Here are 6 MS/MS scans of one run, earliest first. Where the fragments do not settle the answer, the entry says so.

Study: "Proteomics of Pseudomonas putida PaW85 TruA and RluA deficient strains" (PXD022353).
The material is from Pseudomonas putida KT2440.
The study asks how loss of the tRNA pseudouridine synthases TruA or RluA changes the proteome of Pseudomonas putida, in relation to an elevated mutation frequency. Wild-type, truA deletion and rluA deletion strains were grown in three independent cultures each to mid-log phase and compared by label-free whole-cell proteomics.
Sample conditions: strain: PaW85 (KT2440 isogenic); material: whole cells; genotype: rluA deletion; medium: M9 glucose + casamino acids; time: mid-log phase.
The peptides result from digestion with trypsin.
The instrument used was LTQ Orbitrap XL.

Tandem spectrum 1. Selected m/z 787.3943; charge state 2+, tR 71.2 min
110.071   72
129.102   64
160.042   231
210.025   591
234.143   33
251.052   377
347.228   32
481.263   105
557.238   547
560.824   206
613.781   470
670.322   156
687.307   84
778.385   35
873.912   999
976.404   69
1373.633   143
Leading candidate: NTRAEDMSAHLISK picked at isotope +1
Assignment confidence: fairly high, 90%
Lower-ranked matches: none close
PTMs: none
Calculated mass: 1571.7726 Da
Intensity explained: 37%
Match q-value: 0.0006
Annotation: 110.071 [imm. H], 129.102 [y1-18], 234.143 [y2], 347.228 [y3], 557.238 [b10^2], 613.781 [b11^2], 670.322 [b12^2], 687.307 [b6], 778.385 [precursor-17^2], 976.404 [b9]

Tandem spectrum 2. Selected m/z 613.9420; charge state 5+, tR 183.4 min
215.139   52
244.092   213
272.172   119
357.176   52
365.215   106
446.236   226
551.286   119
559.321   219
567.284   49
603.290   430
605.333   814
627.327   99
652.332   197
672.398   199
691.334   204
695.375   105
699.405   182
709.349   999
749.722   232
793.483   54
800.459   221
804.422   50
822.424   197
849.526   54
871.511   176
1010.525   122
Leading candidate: LVLRPLLASHKQDIIDQATEIGTADFAK picked at isotope +2
Assignment confidence: low, 60%
Lower-ranked matches: none close
Annotation: 357.176 [int QDI], 365.215 [y3], 551.286 [y5], 652.332 [y6], 691.334 [y7-18], 709.349 [y7], 804.422 [y8-18], 822.424 [y8], 849.526 [b15^2]

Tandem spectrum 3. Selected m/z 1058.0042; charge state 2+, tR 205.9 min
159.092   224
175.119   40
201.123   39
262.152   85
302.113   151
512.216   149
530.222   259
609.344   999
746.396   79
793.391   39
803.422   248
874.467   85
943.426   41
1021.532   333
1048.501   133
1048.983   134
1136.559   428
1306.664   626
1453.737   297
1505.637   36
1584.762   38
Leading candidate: EVWDMFGIDFAGHPHLSR picked at isotope +1
Assignment confidence: high, 99%
Lower-ranked matches: none close
PTMs: none
Calculated mass: 2112.9840 Da
Intensity explained: 99%
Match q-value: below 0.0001
Annotation: 159.092 [imm. W], 175.119 [y1], 201.123 [a2], 262.152 [y2], 302.113 [int WD], 512.216 [b4-18], 530.222 [b4], 609.344 [y5], 746.396 [y6], 803.422 [y7], 874.467 [y8], 943.426 [y16^2], 1021.532 [y9], 1048.501 [precursor-18^2], 1048.983 [precursor-17^2], 1136.559 [y10], 1306.664 [y12], 1453.737 [y13], 1505.637 [b13], 1584.762 [y14]

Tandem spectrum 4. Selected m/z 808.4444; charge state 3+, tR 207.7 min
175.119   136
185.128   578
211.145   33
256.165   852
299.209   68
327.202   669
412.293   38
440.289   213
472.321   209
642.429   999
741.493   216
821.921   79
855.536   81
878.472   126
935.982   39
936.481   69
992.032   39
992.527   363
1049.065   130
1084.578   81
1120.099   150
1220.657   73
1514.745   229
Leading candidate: ALAAIIDLKGDN[+0.9840]EDQNVGIALLR
Assignment confidence: medium, 70%
Lower-ranked matches: ALAAIIDLKGDNEDQ[+0.9840]NVGIALLR - very low, 15%; ALAAIIDLKGDNEDQN[+0.9840]VGIALLR - very low, 5%
Annotation, assuming the first: 175.119 [y1], 185.128 [b2], 256.165 [b3], 299.209 [a4], 327.202 [b4], 412.293 [a5], 440.289 [b5], 472.321 [y4], 642.429 [y6], 741.493 [y7], 821.921 [y15^2], 855.536 [y8], 878.472 [y16^2], 935.982 [y17^2], 936.481 [y17^2+i], 992.527 [y18^2], 1049.065 [y19^2], 1084.578 [y20^2], 1120.099 [y21^2], 1514.745 [y14]

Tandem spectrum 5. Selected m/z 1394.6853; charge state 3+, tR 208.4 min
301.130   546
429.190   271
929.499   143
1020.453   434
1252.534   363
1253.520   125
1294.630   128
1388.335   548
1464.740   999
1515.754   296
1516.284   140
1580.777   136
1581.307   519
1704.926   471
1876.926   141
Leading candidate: YHQGFSSNVMTPGGEVHLAMAFNPSHLEIVSPVVEGSVR picked at isotope +2
Assignment confidence: low, 55%
Lower-ranked matches: none close
Annotation: 301.130 [b2], 429.190 [b3], 929.499 [y9], 1020.453 [b9], 1252.534 [b11], 1388.335 [precursor-17^3], 1464.740 [y28^2], 1580.777 [y30^2], 1704.926 [y16]

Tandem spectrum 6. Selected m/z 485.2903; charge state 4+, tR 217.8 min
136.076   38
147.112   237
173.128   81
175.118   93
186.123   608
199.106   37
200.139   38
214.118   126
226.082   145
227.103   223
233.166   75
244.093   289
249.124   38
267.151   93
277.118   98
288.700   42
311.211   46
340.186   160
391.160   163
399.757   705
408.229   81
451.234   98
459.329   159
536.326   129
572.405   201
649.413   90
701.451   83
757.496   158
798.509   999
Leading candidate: IKFFLFENVPEILAKK picked at isotope +2
Assignment confidence: fairly high, 90%
Lower-ranked matches: none close
PTMs: none
Calculated mass: 1935.1234 Da
Intensity explained: 86%
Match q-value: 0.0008
Annotation: 147.112 [y1], 186.123 [b3-18^2], 199.106 [int PE-28], 200.139 [int AK], 214.118 [int NV], 226.082 [int EN-18], 227.103 [int PE], 244.093 [int EN], 249.124 [int FE-28], 277.118 [int FE], 340.186 [int PEI], 391.160 [int FEN], 399.757 [y7^2], 408.229 [int FFL], 459.329 [y4], 536.326 [b4], 572.405 [y5], 649.413 [b5], 701.451 [y6], 798.509 [y7]